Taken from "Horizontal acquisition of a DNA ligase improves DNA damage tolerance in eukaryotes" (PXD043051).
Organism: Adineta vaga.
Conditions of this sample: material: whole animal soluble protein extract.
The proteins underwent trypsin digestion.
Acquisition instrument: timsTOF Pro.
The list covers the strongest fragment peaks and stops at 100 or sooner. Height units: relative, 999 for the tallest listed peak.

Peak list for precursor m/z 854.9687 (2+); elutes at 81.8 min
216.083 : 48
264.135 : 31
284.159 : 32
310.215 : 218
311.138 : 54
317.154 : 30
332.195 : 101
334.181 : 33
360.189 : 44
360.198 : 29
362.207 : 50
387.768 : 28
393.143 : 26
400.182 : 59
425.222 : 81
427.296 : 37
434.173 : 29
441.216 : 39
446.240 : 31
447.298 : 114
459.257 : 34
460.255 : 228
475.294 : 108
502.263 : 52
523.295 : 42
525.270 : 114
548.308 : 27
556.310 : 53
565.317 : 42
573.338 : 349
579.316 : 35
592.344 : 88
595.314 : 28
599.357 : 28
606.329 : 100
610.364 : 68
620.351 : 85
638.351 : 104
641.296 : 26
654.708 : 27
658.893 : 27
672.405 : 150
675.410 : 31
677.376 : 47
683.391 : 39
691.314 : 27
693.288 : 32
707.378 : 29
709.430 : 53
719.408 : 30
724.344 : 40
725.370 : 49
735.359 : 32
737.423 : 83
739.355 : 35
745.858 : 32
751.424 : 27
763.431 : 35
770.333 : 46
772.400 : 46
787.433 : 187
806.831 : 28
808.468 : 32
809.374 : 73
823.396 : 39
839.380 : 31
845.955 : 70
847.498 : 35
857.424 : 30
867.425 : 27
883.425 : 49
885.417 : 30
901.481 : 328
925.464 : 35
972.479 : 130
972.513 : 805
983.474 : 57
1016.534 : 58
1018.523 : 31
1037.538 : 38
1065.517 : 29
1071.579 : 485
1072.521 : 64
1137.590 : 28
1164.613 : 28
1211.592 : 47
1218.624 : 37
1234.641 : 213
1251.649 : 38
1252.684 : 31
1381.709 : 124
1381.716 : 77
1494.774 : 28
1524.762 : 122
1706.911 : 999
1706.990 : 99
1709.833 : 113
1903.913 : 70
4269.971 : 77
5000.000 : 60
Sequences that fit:
#1 LTLFYVANDVIQNAK	99%
Modified residues: none; Elemental formula: C79H125N19O23; Theoretical neutral mass: 1707.9196 Da; Share of listed intensity explained: 51%; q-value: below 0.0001
Assignments: 310.215: b3-H2O | 311.138: internal FY | 332.195: y3 | 362.207: internal TLF | 400.182: internal VAND | 447.298: a4 | 460.255: y4 | 475.294: b4 | 523.295: internal LFYV | 525.270: internal TLFY | 556.310: y5-NH3 | 573.338: y5 | 610.364: a5 | 620.351: b5-H2O | 638.351: b5 | 672.405: y6 | 709.430: a6 | 719.408: b6-H2O | 737.423: b6 | 787.433: y7 | 808.468: b7 | 845.955: parent-H2O++ | 901.481: y8 | 972.513: y9 | 1037.538: b9 | 1071.579: y10 | 1234.641: y11 | 1381.709: y12 | 1494.774: y13